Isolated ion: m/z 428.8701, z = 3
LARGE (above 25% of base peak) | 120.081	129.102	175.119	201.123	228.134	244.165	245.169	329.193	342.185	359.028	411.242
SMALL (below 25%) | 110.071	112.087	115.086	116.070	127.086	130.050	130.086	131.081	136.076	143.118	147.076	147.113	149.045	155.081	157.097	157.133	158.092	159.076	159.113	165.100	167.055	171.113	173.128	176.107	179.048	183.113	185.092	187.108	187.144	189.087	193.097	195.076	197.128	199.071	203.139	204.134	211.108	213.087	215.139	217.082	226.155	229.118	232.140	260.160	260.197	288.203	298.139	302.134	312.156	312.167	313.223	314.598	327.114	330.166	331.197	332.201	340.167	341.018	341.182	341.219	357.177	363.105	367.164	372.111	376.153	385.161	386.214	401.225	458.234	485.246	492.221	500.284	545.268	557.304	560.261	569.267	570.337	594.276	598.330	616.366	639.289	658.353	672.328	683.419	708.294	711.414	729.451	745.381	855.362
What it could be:
- FYRD(cam)TDTPGR, about even
- (cam)-FYRDTDTPGR, less likely
Too few site-determining ions to place the modification firmly.
Peak assignments (top candidate): 112.087 imm. R-NH3 | 120.081 imm. F | 136.076 imm. Y | 158.092 y(1)-NH3 | 165.100 y(3)(2+) | 175.119 y(1) | 232.140 y(2) | 312.167 y(3)-NH3 | 329.193 y(3) | 545.268 y(5) | 560.261 y(9)-H2O(2+) | 569.267 y(9)(2+) | 639.289 b(4) | 855.362 b(6)

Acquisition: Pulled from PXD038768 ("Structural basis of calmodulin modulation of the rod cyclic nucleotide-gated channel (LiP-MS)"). Species: Bos taurus. The sample: material: rod outer segment membranes. Proteolytic enzyme: trypsin. Peptides were fragmented with HCD and the spectra were recorded on Orbitrap Exploris 480.